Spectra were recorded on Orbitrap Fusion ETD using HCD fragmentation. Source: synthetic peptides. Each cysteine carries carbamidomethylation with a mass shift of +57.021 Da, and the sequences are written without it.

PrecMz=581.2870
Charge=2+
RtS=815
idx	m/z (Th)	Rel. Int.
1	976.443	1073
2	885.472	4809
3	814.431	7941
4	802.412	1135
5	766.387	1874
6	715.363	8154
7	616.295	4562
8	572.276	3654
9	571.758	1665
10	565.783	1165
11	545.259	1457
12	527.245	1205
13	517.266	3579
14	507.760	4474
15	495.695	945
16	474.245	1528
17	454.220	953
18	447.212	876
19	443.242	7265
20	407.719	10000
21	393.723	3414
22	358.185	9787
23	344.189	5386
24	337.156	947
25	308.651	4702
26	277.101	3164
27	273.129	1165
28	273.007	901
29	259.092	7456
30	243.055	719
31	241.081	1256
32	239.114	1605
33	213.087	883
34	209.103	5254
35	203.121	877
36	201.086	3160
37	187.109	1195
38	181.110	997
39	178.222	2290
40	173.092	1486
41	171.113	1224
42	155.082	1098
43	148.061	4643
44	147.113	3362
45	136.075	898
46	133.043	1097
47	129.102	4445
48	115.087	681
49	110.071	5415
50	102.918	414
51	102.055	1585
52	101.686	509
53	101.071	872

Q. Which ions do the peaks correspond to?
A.
ion	m/z
y1 +E	148.061
y2 +E	277.101
y4 +VA	447.212
b2 +AH	209.103
b5 +QAH	545.259
b5(2+)	273.129
b6 +A	616.295
b6(2+)	308.651
b7 +V	715.363
b7(2+)	358.185
b8 +V	814.431
b8(2+)	407.719
b9 +A	885.472
b9(2+)	443.242
b10(2+) +E	507.760
y2-H2O	259.092
b5-H2O	527.245
a2	181.110
a5	517.266
p-H2O(2+)	572.276
internal AV	171.113
internal AE-CO	173.092
internal AE	201.086
internal HQA	337.156
imm(Q)	101.071
imm(E)	102.055
imm(H)	110.071

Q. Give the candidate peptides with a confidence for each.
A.
1. AHQAHAVVAEE [almost certain]

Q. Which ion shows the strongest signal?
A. m/z 407.719, ion b8(2+), the first 8 residues (AHQAHAVV), charge 2+.

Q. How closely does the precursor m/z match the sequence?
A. Computed m/z 581.2860, giving +1.7 ppm error.